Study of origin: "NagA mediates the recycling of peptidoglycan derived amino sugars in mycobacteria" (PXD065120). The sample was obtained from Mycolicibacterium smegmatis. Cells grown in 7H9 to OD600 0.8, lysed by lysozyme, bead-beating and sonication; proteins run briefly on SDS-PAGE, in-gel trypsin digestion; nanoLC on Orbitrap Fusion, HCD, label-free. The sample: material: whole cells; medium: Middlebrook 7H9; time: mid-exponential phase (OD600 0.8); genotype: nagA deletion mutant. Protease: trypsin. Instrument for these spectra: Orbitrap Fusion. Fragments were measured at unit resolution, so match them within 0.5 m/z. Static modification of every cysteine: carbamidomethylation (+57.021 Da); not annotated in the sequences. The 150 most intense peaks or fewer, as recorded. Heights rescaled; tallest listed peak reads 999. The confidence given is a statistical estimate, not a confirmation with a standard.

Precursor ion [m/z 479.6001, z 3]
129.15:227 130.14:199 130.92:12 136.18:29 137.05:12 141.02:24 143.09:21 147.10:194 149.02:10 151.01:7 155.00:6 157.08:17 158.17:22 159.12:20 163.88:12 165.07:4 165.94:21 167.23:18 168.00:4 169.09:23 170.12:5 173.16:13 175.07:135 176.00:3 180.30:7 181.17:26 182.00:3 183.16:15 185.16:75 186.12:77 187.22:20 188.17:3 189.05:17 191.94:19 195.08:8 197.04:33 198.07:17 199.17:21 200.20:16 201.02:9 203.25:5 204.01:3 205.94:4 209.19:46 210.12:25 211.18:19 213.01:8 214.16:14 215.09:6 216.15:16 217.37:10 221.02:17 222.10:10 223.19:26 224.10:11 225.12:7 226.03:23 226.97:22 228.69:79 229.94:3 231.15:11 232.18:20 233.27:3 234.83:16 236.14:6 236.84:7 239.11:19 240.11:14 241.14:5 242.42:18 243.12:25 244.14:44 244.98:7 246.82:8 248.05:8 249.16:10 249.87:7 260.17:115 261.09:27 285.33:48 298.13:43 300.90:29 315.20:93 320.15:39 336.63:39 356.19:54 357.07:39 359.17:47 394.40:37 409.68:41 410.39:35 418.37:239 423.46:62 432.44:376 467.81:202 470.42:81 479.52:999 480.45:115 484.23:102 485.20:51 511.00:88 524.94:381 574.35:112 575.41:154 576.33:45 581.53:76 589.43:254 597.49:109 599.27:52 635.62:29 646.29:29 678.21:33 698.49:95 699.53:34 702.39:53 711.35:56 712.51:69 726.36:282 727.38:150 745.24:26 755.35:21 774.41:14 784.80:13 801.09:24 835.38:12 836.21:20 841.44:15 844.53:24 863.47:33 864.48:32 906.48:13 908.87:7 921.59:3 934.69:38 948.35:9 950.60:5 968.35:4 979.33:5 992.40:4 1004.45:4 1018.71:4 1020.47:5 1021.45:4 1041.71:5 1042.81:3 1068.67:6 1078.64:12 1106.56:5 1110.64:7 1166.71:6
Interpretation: VIRDIEHANELK (confidence 0.99)
Modifications: none; Elemental formula: C62H105N19O20; Calculated monoisotopic mass: 1435.7783 Da; Share of listed intensity explained: 37%; Backbone bonds with an ion: 8 of 11; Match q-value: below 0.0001; Source protein: Large ribosomal subunit protein bL9 (rplI, A0R7F6); Residues: 58-69; Observed mass: 1435.778 Da; Order taken from the database: V1-D4
Peak identities:
m/z 524.94: b9^2
m/z 432.44: b7^2
m/z 726.36: b6
m/z 589.43: b10^2
m/z 129.15: y1-H2O
m/z 467.81: b8^2
m/z 147.10: y1
m/z 727.38: b6 M+1
m/z 260.17: y2
m/z 574.35: y5
m/z 597.49: b5
m/z 484.23: b4
m/z 423.46: b7-H2O^2
m/z 711.35: y6
m/z 356.19: y6^2
m/z 863.47: b7